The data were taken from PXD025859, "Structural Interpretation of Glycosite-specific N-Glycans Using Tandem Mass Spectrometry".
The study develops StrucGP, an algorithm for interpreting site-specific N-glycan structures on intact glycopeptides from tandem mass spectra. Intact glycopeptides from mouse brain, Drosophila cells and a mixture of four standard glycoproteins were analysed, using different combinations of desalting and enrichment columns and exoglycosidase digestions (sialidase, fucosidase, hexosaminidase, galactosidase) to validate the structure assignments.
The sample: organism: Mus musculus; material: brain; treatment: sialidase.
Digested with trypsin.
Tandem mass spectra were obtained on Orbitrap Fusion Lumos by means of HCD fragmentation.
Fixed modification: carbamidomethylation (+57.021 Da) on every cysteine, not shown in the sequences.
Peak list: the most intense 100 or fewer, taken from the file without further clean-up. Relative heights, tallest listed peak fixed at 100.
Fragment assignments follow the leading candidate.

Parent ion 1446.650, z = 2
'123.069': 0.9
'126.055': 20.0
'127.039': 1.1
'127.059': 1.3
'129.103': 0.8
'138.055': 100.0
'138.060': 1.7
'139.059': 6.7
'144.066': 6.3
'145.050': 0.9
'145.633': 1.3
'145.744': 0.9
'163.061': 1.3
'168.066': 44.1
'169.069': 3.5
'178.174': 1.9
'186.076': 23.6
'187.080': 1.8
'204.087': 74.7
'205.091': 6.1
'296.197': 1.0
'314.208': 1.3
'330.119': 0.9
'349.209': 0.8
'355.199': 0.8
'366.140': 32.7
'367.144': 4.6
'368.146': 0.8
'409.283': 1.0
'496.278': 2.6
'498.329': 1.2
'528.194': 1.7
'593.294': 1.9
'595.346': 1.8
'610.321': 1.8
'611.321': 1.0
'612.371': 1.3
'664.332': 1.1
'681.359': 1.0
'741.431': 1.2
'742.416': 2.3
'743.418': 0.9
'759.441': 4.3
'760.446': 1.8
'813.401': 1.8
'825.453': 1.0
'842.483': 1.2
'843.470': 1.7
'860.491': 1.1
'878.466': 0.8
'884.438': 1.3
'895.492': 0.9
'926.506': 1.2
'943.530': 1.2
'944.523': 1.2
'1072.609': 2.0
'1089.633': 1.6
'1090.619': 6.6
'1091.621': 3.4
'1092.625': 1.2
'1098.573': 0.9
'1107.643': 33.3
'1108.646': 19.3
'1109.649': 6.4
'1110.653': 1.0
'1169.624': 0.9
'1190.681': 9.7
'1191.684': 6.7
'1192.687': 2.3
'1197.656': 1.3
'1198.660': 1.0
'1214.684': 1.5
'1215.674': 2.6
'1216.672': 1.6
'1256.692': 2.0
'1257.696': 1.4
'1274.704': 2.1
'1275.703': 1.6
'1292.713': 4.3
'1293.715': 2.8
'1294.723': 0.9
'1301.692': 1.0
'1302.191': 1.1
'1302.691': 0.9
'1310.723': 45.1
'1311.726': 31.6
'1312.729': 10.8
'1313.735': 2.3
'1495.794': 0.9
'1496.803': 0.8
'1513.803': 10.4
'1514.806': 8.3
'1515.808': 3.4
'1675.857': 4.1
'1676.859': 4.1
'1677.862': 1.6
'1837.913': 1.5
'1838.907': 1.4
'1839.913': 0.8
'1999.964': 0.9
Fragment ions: y4 (496.278) | y5 (610.321) | y6 (681.359) | b3 (314.208) | b5 (498.329) | b6 (612.371) | b7 (759.441) | b8 (860.491) | y1-H2O (129.103) | y5-NH3 (593.294) | y6-NH3 (664.332) | b3-H2O (296.197) | b4-H2O (409.283) | b6-NH3 (595.346) | b7-H2O (741.431) | b7-NH3 (742.416) | b8-H2O (842.483) | b8-NH3 (843.470) | b9-H2O (943.530) | ox HexNAc fragment (138.055) | ox HexNAc fragment (144.066) | ox HexNAc-2H2O (168.066) | ox HexNAc-H2O (186.076) | ox HexNAc (204.087) | ox HexHexNAc (366.140) | ox Hex2HexNAc (528.194) | Y0 (1107.643) | Y1 (1310.723) | Y2 (1513.803) | Y3 (1675.857) | Y4 (1837.913) | ox HexNAc fragment+i (139.059) | ox HexNAc-2H2O+i (169.069) | ox HexNAc-H2O+i (187.080) | ox HexNAc+i (205.091) | ox HexHexNAc+i (367.144) | ox HexHexNAc+2i (368.146) | y5+i (611.321) | b7-NH3+i (743.418) | b7+i (760.446) | Y0+i (1108.646) | Y0+2i (1109.649) | Y0+3i (1110.653) | Y1+i (1311.726) | Y1+2i (1312.729) | Y1+3i (1313.735) | Y2+i (1514.806) | Y2+2i (1515.808) | Y3+i (1676.859) | Y3+2i (1677.862) | Y4+i (1838.907) | Y4+2i (1839.913)
Peptide call: VLTLAN[Glycan:HexNAc4Hex6]FTTK
Posterior probability: 0.90
PTMs: an N-glycan of composition HexNAc4Hex6 on N6
Source protein: Thy-1 membrane glycoprotein (Thy1, P01831)
Position in protein: 89-98
Organism: Mus musculus
Order taken from the database: V1-T3, T9-K10